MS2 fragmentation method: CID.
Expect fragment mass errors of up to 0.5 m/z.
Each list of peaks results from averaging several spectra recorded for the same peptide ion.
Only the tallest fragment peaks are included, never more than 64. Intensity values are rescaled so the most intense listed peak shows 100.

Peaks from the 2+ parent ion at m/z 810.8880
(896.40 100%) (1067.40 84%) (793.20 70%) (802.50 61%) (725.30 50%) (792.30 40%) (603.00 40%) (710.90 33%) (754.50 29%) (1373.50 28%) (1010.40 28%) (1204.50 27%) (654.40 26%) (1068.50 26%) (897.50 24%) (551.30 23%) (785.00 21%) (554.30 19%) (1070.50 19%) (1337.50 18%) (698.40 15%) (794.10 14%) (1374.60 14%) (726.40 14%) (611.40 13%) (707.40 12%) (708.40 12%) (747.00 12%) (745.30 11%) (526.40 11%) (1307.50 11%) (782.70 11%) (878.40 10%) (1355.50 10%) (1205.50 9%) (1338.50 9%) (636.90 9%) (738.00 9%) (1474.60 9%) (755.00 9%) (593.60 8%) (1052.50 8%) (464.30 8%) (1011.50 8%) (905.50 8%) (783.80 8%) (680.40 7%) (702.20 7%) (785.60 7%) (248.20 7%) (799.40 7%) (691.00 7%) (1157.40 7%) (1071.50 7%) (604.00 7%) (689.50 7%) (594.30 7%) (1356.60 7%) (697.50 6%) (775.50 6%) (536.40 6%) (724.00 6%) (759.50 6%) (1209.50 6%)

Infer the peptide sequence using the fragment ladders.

Precursor m/z 810.8880 at 2+ works out to 1619.761 Da neutral mass.

Take water plus a proton (19.018) as the start and read the y series from the C-terminus:
y2 248.20: +229.18 = maybe D + N, or K/Q + T; order not shown
y4 464.30: +216.10 = maybe C + L/I, or D + T, or E + S; order not shown
y5 551.30: +87.00 = S
y6 698.40: +147.10 = F
y7 799.40: +101.00 = T
y8 896.40: +97.00 = P
y9 1010.40: +114.00 = N
y10 1067.40: +57.00 = G
y11 1204.50: +137.10 = H
y12 1307.50: +103.00 = C
Taking the last y ion from MH+ leaves 313.27 = a gap, not read here

b ladder, read from the N-terminal end, beginning with a proton (1.007):
b? 554.30: +553.29 = a gap, not read here
b? 611.40: +57.10 = G
b? 725.30: +113.90 = N
b? 1070.50: +345.20 = a gap, not read here
b? 1157.40: +86.90 = S
b? 1373.50: +216.10 = maybe C + L/I, or D + T, or E + S; order not shown
b? 1474.60: +101.10 = T
MH+ less water exceeds the last b ion by 128.16, corresponding to K/Q

Combined: [gap 313.27]CHGNPTFS[gap 216.10]T(K/Q). These steps give only the mass of each gap.

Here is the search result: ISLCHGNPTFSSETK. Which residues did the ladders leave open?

ISL accounts for the 313.27 gap (calc. 313.200).
SE accounts for the 216.10 gap (calc. 216.075).
Calculated mass 1619.761 Da; observed 1619.761 Da.

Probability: 0.99
Peaks accounted for: 248.20 = y2 | 464.30 = y4 | 551.30 = y5 | 698.40 = y6 | 799.40 = y7 | 896.40 = y8 | 1010.40 = y9 | 1067.40 = y10 | 1204.50 = y11 | 603.00 = y11++ | 1307.50 = y12 | 654.40 = y12++ | 710.90 = y13++ | 754.50 = y14++ | 554.30 = b5 | 611.40 = b6 | 725.30 = b7 | 1070.50 = b10 | 1157.40 = b11 | 1373.50 = b13 | 1474.60 = b14 | 738.00 = b14++ | 680.40 = y6-H2O | 878.40 = y8-H2O | 536.40 = b5-H2O | 707.40 = b7-H2O | 708.40 = b7-NH3 | 905.50 = b9-H2O | 1052.50 = b10-H2O | 1355.50 = b13-H2O | 726.40 = b7 isotope | 897.50 = y8 isotope | 1011.50 = y9 isotope | 1068.50 = y10 isotope | 1071.50 = b10 isotope | 1205.50 = y11 isotope | 1374.60 = b13 isotope